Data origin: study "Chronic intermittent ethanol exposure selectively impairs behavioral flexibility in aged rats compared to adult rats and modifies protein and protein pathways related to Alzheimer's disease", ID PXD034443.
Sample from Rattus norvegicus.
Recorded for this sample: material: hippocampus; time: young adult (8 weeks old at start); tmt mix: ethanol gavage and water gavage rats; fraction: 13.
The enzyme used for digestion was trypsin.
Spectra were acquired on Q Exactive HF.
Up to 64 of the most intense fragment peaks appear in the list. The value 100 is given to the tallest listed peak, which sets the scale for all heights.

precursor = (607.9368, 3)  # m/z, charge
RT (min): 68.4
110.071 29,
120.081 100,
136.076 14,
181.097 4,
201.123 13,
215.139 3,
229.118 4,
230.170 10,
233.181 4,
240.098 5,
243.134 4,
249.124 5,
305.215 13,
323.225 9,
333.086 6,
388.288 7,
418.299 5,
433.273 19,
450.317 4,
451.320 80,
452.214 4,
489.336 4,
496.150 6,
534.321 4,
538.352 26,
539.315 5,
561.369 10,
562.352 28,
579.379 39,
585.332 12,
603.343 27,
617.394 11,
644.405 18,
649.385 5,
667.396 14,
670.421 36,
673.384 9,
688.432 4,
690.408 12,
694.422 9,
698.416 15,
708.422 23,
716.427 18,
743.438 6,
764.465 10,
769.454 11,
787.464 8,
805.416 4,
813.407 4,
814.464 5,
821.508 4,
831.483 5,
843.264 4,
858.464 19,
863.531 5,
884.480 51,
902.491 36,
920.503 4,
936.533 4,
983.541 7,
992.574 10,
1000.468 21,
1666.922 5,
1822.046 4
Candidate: YC(cam)GDYDSFFESK(tmtpro)
Reliability: good, 90%
Matched intensity: 30%
Protein match: SH3 domain binding glutamate-rich protein like 2 (Sh3bgrl2, A0ABK0LV52)
Protein positions: 75-86
Explained peaks: 120.081: immonium F; 136.076: immonium Y; 305.215: intact tag; 333.086: internal C(cam)GD; 451.320: y1; 496.150: b4; 538.352: y2; 649.385: y3-H2O; 667.396: y3; 814.464: y4; 843.264: b7-H2O